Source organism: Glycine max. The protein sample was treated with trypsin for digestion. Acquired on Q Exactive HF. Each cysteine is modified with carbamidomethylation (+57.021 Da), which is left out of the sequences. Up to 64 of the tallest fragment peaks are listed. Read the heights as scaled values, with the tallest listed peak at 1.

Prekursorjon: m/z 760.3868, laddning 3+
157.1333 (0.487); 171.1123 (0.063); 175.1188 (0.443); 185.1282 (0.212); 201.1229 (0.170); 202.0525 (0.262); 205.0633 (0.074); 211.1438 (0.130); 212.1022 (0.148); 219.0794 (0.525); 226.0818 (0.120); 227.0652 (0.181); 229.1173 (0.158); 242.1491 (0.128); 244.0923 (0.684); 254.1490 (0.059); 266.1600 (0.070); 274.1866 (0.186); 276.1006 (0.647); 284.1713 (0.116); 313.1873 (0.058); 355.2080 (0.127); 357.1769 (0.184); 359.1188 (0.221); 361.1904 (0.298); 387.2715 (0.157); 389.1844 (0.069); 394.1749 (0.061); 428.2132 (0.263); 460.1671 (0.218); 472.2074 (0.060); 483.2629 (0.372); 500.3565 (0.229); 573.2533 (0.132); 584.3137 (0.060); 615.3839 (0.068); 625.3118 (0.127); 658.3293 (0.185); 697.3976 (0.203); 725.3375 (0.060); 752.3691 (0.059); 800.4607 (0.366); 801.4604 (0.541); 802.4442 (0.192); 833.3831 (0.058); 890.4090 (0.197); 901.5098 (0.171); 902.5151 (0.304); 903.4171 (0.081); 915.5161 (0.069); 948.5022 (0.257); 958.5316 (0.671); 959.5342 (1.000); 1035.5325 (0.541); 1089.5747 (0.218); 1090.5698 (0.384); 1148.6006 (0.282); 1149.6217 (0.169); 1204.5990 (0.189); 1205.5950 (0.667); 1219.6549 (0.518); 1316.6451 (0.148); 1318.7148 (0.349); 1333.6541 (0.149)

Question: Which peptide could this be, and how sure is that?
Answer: AM(ox)GLTDQDIVALSGGHTIGAAHK
How sure: firm, 99%
Also possible: n/a

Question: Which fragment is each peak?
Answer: 284.17 is y2, 355.21 is y3, 483.26 is y5, 697.40 is y7, 948.50 is y10, 1035.53 is y11, 1219.65 is y13, 1318.71 is y14, 219.08 is b2, 276.10 is b3, 389.18 is b4, 266.16 is y2-H2O, 212.10 is b3-CH4SO, 361.19 is a4, 242.15 is IGA internal, 357.18 is QDI internal, 359.12 is DQD internal, 460.17 is TDQD internal
Probable second peptide in the scan: ALQDMGTGQDLLVR (2+), giving 175.12 is y1, 185.13 is b2, 274.19 is y2, 313.19 is b3, 387.27 is y3, 428.21 is b4, 500.36 is y4, 615.38 is y5, 800.46 is y7, 901.51 is y8, 958.53 is y9, 1089.57 is y10, 1204.60 is y11